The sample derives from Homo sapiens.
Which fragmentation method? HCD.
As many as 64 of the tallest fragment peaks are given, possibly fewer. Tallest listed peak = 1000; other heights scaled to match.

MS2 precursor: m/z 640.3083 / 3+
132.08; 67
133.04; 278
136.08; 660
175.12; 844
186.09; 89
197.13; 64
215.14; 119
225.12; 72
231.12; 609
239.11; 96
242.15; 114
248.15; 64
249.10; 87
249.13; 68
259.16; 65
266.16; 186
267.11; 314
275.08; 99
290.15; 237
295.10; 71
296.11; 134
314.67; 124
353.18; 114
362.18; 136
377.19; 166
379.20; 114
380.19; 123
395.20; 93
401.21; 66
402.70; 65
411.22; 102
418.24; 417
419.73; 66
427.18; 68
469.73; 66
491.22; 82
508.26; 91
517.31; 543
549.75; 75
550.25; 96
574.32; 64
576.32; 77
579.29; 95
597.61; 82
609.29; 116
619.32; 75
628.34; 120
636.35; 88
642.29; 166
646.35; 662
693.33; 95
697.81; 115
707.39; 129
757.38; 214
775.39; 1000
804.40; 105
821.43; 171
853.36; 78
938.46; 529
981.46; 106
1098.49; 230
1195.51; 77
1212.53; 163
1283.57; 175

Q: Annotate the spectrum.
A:
175.12 → y1 +R
290.15 → y2 +D
418.24 → y3 +K
517.31 → y4 +V
259.16 → y4 2+
646.35 → y5 +E
775.39 → y6 +E
938.46 → y7 +Y
469.73 → y7 2+
1098.49 → y8 +C[+57.0215]
549.75 → y8 2+
1212.53 → y9 +N
1283.57 → y10 +A
642.29 → y10 2+
597.61 → y14 3+
266.16 → b2 +KH
395.20 → b3 +E
636.35 → b5 +LQ
707.39 → b6 +A
821.43 → b7 +N
411.22 → b7 2+
981.46 → b8 +C[+57.0215]
401.21 → y3-NH3
628.34 → y5-H2O
314.67 → y5-H2O 2+
757.38 → y6-H2O
379.20 → y6-H2O 2+
1195.51 → y9-NH3
697.81 → y11-NH3 2+
248.15 → b2-H2O
249.13 → b2-NH3
377.19 → b3-H2O
619.32 → b5-NH3
804.40 → b7-NH3
402.70 → b7-NH3 2+
186.09 → int(AN)
239.11 → int(HE-CO)
242.15 → int(LQ)
249.10 → int(HE-H2O)
267.11 → int(HE)
275.08 → int(NC[+57.0215])
362.18 → int(HEL-H2O)
380.19 → int(HEL)
133.04 → imm(C(cam))
136.08 → imm(Y)
550.25 → y8 2+ 13C

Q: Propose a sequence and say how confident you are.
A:
- KHELQANC[+57.0215]YEEVKDR	firm